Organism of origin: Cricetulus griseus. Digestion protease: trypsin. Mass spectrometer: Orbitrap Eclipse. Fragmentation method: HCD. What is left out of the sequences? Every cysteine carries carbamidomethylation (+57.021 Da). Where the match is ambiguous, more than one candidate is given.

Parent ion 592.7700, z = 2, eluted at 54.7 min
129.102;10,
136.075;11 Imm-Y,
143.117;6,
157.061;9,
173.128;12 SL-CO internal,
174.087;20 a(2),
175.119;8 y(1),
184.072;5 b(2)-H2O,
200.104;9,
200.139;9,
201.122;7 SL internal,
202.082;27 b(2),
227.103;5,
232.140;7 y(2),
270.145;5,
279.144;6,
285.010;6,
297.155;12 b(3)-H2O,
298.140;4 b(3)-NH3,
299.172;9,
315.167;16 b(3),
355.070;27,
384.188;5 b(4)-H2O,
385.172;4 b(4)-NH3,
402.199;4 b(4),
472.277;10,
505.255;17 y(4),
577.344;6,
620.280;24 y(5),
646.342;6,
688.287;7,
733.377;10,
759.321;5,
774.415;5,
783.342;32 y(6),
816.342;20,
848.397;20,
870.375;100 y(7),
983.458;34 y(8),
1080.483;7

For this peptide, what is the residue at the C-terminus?
Arginine, symbol R.

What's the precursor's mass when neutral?
The expression (m/z − 1.00728) × 2 evaluates to 1183.525 Da.

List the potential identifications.
1) NSLSYDCIGR (prob. 0.99)

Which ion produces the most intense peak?
You are looking at y(7) at m/z 870.375, which corresponds to the last 7 residues (SYDCIGR), charge 1+.

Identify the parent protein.
Hydroxymethylglutaryl-CoA synthase, cytoplasmic (HMGCS1, P13704), residues 80 to 89; number of other genes with the same peptide: 1.